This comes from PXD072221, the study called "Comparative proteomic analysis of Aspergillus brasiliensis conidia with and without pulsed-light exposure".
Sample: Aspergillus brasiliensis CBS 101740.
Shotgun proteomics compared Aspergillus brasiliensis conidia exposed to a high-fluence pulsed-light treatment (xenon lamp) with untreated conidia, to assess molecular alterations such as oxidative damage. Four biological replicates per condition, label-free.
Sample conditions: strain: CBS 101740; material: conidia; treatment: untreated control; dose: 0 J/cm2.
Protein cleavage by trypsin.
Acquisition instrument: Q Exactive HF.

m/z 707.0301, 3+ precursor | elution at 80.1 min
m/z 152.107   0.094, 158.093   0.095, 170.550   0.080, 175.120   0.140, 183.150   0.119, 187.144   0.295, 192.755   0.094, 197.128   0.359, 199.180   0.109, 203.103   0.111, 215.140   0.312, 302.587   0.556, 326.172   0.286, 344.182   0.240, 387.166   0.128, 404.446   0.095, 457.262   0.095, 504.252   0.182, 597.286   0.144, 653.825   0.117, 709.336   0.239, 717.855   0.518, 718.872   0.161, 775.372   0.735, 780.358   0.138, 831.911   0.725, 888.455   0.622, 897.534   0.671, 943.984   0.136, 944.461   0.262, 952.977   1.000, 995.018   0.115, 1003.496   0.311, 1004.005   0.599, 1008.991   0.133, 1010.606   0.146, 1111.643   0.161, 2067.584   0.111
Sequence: LTELLDQLRQEFENQSR
ID confidence: 0.99
PTMs: none | Matched intensity: 72% | Bond coverage: 11 of 16 | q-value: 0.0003 | Source protein: Transcriptional repressor Tup1 N-terminal domain-containing protein (ASPBRDRAFT_77492, A0A1L9UC97) | Position in protein: 16-32 | Species: Aspergillus brasiliensis | Residues the ladder does not order: R9-E11, F12-E13, N14-S16
Fragment matches:
158.093 y1-NH3
175.120 y1
187.144 a2
197.128 b2-H2O
215.140 b2
326.172 b3-H2O
344.182 b3
457.262 b4
504.252 y4
597.286 y9++
653.825 y10++
709.336 y11-NH3++
717.855 y11++
775.372 y12++
780.358 y6
831.911 y13++
888.455 y14++
943.984 y15-H2O++
944.461 y15-NH3++
952.977 y15++
1003.496 y16++
1004.005 y16++ iso1